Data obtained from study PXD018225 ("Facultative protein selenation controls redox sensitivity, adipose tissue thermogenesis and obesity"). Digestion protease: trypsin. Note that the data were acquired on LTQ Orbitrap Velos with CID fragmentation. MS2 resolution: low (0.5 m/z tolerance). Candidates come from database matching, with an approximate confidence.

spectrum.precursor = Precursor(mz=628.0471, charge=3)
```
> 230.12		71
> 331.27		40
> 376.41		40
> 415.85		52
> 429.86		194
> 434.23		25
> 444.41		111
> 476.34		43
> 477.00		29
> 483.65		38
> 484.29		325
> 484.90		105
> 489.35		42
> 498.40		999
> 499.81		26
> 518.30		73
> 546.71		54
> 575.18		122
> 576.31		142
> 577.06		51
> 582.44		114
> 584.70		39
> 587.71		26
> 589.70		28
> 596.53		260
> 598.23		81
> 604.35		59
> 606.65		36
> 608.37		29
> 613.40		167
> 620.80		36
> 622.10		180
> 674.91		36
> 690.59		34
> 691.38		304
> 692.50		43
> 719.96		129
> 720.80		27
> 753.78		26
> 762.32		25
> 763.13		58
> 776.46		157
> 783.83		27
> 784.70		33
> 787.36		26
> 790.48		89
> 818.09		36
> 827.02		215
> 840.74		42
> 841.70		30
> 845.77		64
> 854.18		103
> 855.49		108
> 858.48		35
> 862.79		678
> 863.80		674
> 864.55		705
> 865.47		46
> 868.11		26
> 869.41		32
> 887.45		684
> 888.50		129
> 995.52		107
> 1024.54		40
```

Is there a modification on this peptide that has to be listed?
Yes. Reportable: a TMT 6/10/11-plex tag on the N-terminus, a TMT 6/10/11-plex tag on K4, N-ethylmaleimide on C9 and a TMT 6/10/11-plex tag on K10.

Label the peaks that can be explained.
376.41	y1+
604.35	y2+
691.38	y3+
790.48	y4+
887.45	y5+
1024.54	y6+
719.96	y8++
776.46	y9++
331.27	b1+
429.86	b4++
995.52	b5+
498.40	b5++
596.53	b7++
444.41	y5++ or b2+
622.10	parent-H2O+++
692.50	y3+ M+1
888.50	y5+ M+1

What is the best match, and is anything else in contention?
[TMT6plex]-TLGK[TMT6plex]HPVSC[Nethylmaleimide]K[TMT6plex]
Certainty: very strong

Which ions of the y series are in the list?
y1, y2, y3, y4, y5, y6, y8 and y9.